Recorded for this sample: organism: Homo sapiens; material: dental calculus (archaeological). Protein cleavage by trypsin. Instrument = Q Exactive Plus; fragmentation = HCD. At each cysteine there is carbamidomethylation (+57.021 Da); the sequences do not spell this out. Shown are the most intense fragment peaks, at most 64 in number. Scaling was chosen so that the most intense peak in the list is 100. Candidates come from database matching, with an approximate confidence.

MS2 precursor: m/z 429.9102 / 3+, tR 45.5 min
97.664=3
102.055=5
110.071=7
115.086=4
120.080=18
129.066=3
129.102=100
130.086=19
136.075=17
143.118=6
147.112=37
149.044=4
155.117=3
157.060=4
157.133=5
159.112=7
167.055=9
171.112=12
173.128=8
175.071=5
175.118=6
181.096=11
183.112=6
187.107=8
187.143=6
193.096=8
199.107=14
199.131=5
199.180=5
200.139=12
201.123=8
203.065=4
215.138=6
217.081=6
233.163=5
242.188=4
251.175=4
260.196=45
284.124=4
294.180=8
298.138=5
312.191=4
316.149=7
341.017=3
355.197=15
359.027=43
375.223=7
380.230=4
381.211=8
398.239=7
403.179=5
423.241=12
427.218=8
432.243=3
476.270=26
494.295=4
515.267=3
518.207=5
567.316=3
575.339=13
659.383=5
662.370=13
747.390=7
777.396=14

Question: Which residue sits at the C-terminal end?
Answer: That is lysine (K).

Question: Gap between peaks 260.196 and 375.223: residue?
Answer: Observed difference: 115.027. Matching residue: aspartate (D). Residue mass: 115.027.

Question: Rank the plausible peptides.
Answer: AKPTIDSVTDIK
Confidence in the match: very high, 99%

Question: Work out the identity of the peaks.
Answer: y1-H2O (129.102) | y2 (260.196) | y1 (147.112) | y4 (476.270) | y1-NH3 (130.086) | y7 (777.396) | y5 (575.339) | y6 (662.370) | b2 (200.139) | b4-NH3 (381.211) | int(PTID) (427.218) | int(PTI-H2O) (294.180) | y3 (375.223) | b4 (398.239) | int(IDS) (316.149) | b2-NH3 (183.112) | int(DSVT) (403.179) | int(IDS-H2O) (298.138) | int(PTI) (312.191) | y2-H2O (242.188) | b5-NH3 (494.295) | b4-H2O (380.230)

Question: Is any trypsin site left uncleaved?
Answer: The peptide contains none.

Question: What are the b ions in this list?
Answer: b2 and b4.

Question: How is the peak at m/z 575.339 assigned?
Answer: Peak at m/z 575.339, assigned y5: the last 5 residues (VTDIK), charge 1+.